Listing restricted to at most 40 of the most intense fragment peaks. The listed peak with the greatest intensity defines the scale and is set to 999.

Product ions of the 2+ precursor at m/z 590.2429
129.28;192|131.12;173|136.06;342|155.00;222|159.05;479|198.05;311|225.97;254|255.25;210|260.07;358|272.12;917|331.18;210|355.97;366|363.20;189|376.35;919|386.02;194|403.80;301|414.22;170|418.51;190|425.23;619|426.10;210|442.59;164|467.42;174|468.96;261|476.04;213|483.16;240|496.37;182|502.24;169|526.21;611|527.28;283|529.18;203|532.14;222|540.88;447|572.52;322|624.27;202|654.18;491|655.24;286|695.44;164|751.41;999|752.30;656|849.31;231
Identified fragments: 272.12 = y2 +PR; 624.27 = y6; 695.44 = y7 +A; 752.30 = y8 +G; 849.31 = y9 +P; 425.23 = y9++; 159.05 = b2 +AS; 331.18 = b4 +GD; 526.21 = y6-H3PO4; 654.18 = y8-H3PO4; 751.41 = y9-H3PO4; 198.05 = b3-H2O; 131.12 = a2; 540.88 = precursor-H3PO4++; 527.28 = y6-H3PO4 M+1
Best hit: ASGDPGAGGAS[+79.9663]PR
P(correct): 99%
Mass error: -0.4 ppm
Matched intensity: 51%
Protein match: Putative RNA-binding protein 15B (Rbm15b, Q6PHZ5)
Organism: Mus musculus
Precursor neutral mass: 1178.471 Da

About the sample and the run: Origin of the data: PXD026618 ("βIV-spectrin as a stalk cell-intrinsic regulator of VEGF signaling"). The specimen is from Mus musculus. The sample: material: endothelial cells; extract: phosphopeptide enrichment, TiO2. Acquisition was done on Orbitrap Fusion Lumos. MS2 resolution: low (0.5 m/z tolerance).